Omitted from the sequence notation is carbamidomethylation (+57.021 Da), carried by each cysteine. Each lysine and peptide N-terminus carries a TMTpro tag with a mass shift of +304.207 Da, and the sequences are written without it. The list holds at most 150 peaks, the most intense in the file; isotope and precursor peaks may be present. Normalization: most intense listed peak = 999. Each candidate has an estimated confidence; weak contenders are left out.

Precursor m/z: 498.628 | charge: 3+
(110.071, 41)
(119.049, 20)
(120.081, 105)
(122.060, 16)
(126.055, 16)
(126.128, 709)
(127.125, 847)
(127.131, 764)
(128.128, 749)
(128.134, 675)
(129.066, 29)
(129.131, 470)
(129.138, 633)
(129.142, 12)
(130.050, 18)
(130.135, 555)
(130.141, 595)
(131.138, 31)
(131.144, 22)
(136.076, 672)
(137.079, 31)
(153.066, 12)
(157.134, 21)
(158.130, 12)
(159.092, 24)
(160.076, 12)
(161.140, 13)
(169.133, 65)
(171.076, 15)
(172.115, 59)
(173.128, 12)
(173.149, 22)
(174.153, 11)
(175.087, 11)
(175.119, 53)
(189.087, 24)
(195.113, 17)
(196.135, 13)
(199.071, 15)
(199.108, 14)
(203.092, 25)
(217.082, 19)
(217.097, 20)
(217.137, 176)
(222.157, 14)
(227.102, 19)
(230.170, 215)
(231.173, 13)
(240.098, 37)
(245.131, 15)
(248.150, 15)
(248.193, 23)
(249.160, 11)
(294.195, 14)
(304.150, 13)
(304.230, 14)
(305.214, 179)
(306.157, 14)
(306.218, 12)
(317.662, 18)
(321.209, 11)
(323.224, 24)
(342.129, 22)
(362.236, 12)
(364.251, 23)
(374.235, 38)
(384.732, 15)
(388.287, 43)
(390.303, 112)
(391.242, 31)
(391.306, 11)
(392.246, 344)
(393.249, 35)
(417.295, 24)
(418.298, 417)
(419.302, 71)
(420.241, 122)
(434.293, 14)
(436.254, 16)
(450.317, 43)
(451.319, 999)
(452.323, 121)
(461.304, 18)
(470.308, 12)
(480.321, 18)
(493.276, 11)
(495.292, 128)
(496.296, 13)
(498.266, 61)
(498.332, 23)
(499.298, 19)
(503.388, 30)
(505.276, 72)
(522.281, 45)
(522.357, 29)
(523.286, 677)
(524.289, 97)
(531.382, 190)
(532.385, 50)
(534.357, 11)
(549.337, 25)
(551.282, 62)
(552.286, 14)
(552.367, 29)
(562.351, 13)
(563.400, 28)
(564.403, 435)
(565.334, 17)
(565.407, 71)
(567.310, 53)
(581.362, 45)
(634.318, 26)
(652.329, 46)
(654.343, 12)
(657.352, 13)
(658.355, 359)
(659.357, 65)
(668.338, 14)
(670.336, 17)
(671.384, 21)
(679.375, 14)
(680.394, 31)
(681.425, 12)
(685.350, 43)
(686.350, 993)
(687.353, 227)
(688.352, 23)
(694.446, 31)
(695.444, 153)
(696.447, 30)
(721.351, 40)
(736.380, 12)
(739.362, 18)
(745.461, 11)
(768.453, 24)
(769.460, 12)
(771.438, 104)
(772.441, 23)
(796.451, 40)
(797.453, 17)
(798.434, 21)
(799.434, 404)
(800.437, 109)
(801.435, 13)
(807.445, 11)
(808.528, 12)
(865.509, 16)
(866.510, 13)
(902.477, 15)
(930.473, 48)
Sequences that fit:
  SMYLMIK (firm, 99%)
PTMs: only the fixed ones
Chemical formula: C56[13C]14H118N10[15N]4O16S2
Theoretical neutral mass: 1492.8643 Da
Cleavages seen: 6 of 6
Protein match: Dehydrogenase/reductase SDR family member 6 (BDH2, Q9BUT1)
Protein positions: 108-114
Organism: Homo sapiens
Observed mass: 1492.862 Da
Stretches of unproven order: none
Interpreted peaks:
m/z 126.128: tag reporter
m/z 127.125: tag reporter
m/z 127.131: tag reporter
m/z 128.128: tag reporter
m/z 128.134: tag reporter
m/z 129.131: tag reporter
m/z 129.138: tag reporter
m/z 129.142: tag reporter
m/z 130.135: tag reporter
m/z 130.141: tag reporter
m/z 131.138: tag reporter
m/z 131.144: tag reporter
m/z 136.076: imm(Y)
m/z 137.079: imm(Y)+i
m/z 217.137: LM-28 internal
m/z 245.131: LM internal
m/z 305.214: cleaved tag
m/z 306.218: cleaved tag+i
m/z 364.251: a1
m/z 392.246: b1
m/z 393.249: b1+i
m/z 434.293: y1-17
m/z 451.319: y1
m/z 452.323: y1+i
m/z 495.292: a2
m/z 496.296: a2+i
m/z 505.276: b2-18
m/z 523.286: b2
m/z 524.289: b2+i
m/z 564.403: y2
m/z 565.407: y2+i
m/z 658.355: a3
m/z 659.357: a3+i
m/z 668.338: b3-18
m/z 686.350: b3
m/z 687.353: b3+i
m/z 688.352: b3+2i
m/z 695.444: y3
m/z 696.447: y3+i
m/z 771.438: a4
m/z 772.441: a4+i
m/z 799.434: b4
m/z 800.437: b4+i
m/z 801.435: b4+2i
m/z 808.528: y4
m/z 902.477: a5
m/z 930.473: b5

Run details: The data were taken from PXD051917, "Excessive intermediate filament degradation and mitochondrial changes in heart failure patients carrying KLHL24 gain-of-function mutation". Species sampled: Homo sapiens. The peptides result from digestion with trypsin. The mass spectrometer used was Orbitrap Exploris 480, with HCD as the fragmentation method.